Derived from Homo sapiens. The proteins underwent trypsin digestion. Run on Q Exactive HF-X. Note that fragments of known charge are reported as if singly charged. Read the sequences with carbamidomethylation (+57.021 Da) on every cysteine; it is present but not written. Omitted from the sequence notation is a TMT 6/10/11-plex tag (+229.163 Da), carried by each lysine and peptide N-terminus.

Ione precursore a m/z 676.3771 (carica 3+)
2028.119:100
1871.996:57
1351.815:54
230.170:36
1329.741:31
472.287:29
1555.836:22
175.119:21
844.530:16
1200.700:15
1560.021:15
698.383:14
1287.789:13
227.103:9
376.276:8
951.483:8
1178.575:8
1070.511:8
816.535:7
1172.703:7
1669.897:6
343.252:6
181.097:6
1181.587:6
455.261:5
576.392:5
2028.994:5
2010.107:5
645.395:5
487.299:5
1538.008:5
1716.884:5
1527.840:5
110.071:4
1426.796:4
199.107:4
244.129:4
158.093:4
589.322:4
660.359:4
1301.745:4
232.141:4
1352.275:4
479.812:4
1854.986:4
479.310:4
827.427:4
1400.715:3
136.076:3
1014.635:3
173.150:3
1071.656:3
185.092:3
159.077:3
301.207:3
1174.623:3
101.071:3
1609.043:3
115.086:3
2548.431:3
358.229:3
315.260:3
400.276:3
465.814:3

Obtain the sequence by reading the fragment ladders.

The neutral mass of the precursor (m/z 676.3771, 3+) is 2026.109 Da.

Stepping through the y ions from the C-terminus, beginning from water plus a proton (19.018):
y1 175.119: +156.101 = R
y(n) 472.287: +297.168 = a stretch that the mass alone does not identify
y(n) 698.383: +226.096 = a gap that could be E + P
y(n) 827.427: +129.044 = E
y(n) 1070.511: +243.084 = a gap that could be D + Q, or E + N, or G + W
y(n) 1669.897: +599.386 = a stretch that the mass alone does not identify
Whole peptide (MH+) minus the last y ion: 357.22 = Q with the terminal +229.16

b-ion ladder, read starting at the N-terminus, from a single proton (1.007):
b1 358.229: +357.222 = Q with the terminal +229.16
b3 844.530: +486.301 = a gap that could be E + K(+229.16)
b5 1014.635: +170.105 = a gap that could be A + V, or G + L/I
b6 1071.656: +57.021 = G
b7 1200.700: +129.044 = E
b8 1329.741: +129.041 = E
b9 1426.796: +97.055 = P
b10 1555.836: +129.040 = E

From b 844.530, y 1070.511 and the neutral mass: 113.08 = L/I
From b 1014.635, y 1070.511 and the neutral mass: 57.02 = G

Putting the steps together: Q<gap 486.301>LGGEEPE<gap 297.168>R. This is not a full sequence. Mass does not tell L from I, so L stands for either.

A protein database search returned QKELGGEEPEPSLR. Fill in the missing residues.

- K(+229.16)E: calculated 486.300, observed 486.301
- PSL: calculated 297.169, observed 297.168
The whole peptide comes to 2026.110 Da, against 2026.109 measured.

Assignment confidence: 99%
Labelled peaks: 230.17 [intact tag]; 1329.74 [b8]; 472.29 [y4]; 1555.84 [b10]; 175.12 [y1]; 844.53 [b3]; 1200.70 [b7]; 698.38 [y6]; 1070.51 [y10]; 816.54 [a3]; 1172.70 [a7]; 1669.90 [y13]; 455.26 [y4-NH3]; 1527.84 [a10]; 1426.80 [b9]; 158.09 [y1-NH3]; 1301.75 [a8]; 479.81 [b4++ M+1]; 479.31 [b4++]; 827.43 [y7]; 1014.64 [b5]; 1071.66 [b6]; 101.07 [Imm-Q]; 358.23 [b1]